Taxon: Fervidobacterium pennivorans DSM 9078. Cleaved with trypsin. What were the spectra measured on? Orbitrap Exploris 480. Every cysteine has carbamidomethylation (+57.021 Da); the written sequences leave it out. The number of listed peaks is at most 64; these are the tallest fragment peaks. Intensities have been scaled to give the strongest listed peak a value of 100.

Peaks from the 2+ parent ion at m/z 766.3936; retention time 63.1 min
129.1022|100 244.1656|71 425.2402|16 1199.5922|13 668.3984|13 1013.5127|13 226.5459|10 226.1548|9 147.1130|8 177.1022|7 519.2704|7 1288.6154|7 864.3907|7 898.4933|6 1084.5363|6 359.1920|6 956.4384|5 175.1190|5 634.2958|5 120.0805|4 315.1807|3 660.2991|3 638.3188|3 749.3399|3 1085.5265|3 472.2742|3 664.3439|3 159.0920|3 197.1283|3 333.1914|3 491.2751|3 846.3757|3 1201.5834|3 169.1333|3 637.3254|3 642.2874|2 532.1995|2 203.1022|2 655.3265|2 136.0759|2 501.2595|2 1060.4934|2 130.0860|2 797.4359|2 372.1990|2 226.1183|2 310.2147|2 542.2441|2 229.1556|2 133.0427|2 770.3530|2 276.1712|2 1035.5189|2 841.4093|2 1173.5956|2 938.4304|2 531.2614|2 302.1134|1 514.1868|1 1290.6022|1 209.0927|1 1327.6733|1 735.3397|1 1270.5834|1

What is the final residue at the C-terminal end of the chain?
Residue: lysine (K).

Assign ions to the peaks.
147.1130 y1, 244.1656 y2, 359.1920 y3, 472.2742 y4, 668.3984 y6, 797.4359 y7, 898.4933 y8, 1013.5127 y9, 1199.5922 y10, 1327.6733 y11, 664.3439 y11^2, 333.1914 b3, 519.2704 b4, 634.2958 b5, 735.3397 b6, 864.3907 b7, 1060.4934 b9, 1173.5956 b10, 1288.6154 b11, 129.1022 y1-18, 130.0860 y1-17, 226.1548 y2-18, 315.1807 b3-18, 501.2595 b4-18, 846.3757 b7-18, 177.1022 a2, 491.2751 a4, 169.1333 internal PV-28, 197.1283 internal PV, 276.1712 internal FK, 302.1134 internal WD, 425.2402 internal PVID, 532.1995 internal WDTE, 120.0805 immonium F, 159.0920 immonium W

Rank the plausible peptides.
{"GFKWDTEPVIDPK": "99%"}

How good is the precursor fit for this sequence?
+0.5 ppm, based on a calculated m/z of 766.3932.

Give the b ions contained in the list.
b3, b4, b5, b6, b7, b9, b10 and b11.

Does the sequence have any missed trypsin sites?
The chain stayed uncut after K3, which makes 1.